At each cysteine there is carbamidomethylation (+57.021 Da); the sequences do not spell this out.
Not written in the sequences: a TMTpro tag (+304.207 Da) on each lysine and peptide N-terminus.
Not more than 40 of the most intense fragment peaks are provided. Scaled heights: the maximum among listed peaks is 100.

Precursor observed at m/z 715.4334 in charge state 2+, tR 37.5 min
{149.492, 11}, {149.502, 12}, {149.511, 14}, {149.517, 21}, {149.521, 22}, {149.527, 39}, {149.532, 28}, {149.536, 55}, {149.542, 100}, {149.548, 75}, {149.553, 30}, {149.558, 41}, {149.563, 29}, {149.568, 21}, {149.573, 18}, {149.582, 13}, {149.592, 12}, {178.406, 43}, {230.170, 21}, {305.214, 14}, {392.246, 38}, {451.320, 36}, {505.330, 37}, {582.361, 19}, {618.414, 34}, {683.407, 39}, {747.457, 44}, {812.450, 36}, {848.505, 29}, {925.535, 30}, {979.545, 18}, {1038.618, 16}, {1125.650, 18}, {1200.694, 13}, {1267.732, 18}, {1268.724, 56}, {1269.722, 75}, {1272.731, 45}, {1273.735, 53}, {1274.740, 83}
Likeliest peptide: SIIETMK (confidence 99%)
PTMs: only the fixed ones
Calculated mass: 1428.8507 Da
Precursor error: +1.1 ppm
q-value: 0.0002
Precursor neutral mass: 1428.852 Da
Peak assignments:
305.214: intact tag
392.246: b1
451.320: y1
505.330: b2
582.361: y2
618.414: b3
683.407: y3
747.457: b4
812.450: y4
848.505: b5
925.535: y5
979.545: b6
1038.618: y6

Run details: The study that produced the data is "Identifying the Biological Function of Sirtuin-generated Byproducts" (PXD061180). Origin (species): Homo sapiens. Conditions of this sample: strain: HCT116; material: cell lysate; extract: soluble fraction after 48-58 °C heat gradient; multiplexed treatments: water control, O-acetyl-ADP-ribose, ADP-ribose, nicotinamide, NAD, AMP (1 mM each). The proteins were cleaved with trypsin. The measurements used Orbitrap Fusion Lumos as the mass spectrometer and HCD for fragmentation.